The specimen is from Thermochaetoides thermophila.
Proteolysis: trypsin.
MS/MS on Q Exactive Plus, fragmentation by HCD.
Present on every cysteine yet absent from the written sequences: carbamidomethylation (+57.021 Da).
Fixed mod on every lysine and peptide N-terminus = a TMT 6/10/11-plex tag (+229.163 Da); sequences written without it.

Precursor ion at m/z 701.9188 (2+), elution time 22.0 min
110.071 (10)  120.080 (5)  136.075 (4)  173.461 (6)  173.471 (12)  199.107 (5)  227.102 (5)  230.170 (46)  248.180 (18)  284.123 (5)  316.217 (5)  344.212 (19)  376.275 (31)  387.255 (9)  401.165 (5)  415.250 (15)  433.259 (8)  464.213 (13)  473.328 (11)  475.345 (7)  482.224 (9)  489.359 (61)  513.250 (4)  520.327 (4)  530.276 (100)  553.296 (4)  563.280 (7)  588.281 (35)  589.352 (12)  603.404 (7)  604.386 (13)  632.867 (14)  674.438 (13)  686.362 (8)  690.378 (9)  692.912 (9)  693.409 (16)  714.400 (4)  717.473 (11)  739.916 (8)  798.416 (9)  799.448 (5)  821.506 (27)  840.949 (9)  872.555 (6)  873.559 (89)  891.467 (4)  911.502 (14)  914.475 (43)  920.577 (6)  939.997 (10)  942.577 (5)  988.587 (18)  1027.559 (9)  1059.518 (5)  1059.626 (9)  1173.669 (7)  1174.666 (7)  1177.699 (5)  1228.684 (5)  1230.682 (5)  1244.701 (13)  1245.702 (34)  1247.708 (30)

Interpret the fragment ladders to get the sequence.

The precursor has m/z 701.9188 and charge 2+, which gives a neutral mass of 1401.823 Da.

y ladder as read from the C-terminus, with water plus a proton (19.018) as the base:
y1 376.275: +357.257 = K(+229.16)
y2 489.359: +113.084 = L/I
y3 604.386: +115.027 = D
y4 717.473: +113.087 = L/I
y(n) 873.559: +156.086 = a gap that fits R, or G + V (order open)
y(n) 988.587: +115.028 = a gap consistent with D
y(n) 1059.626: +71.039 = A
What remains between the final y ion and the whole peptide (MH+)? 343.20 = N with the terminal +229.16

b ladder, read from the N-terminal end, beginning with a proton (1.007):
b1 344.212: +343.205 = N with the terminal +229.16
b2 415.250: +71.038 = A
b3 530.276: +115.026 = a gap consistent with D
b(n) 686.362: +156.086 = a gap that fits R, or G + V (order open)
b(n) 799.448: +113.086 = L/I
b(n) 914.475: +115.027 = D
b(n) 1027.559: +113.084 = L/I
The last b ion falls 357.26 short of MH+ minus water, which corresponds to K(+229.16)

The steps fix NA<gap 115.026><gap 156.086>LDLK, where a mass stands for residues that they leave open. L stands for leucine or isoleucine, which have the same mass.

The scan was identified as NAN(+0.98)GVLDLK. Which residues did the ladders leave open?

115.026 = N(+0.98) (calculated 115.027)
156.086 = GV (calculated 156.090)
The whole peptide comes to 1401.823 Da, against 1401.823 measured.

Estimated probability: 99%
Ion assignments: 230.170 (intact tag), 316.217 (a1), 344.212 (b1), 376.275 (y1), 387.255 (a2), 415.250 (b2), 489.359 (y2), 513.250 (b3-NH3), 530.276 (b3), 604.386 (y3), 686.362 (b5), 692.912 (parent-H2O 2+), 693.409 (parent-NH3 2+), 717.473 (y4), 799.448 (b6), 873.559 (y6), 914.475 (b7), 988.587 (y7), 1027.559 (b8), 1059.626 (y8)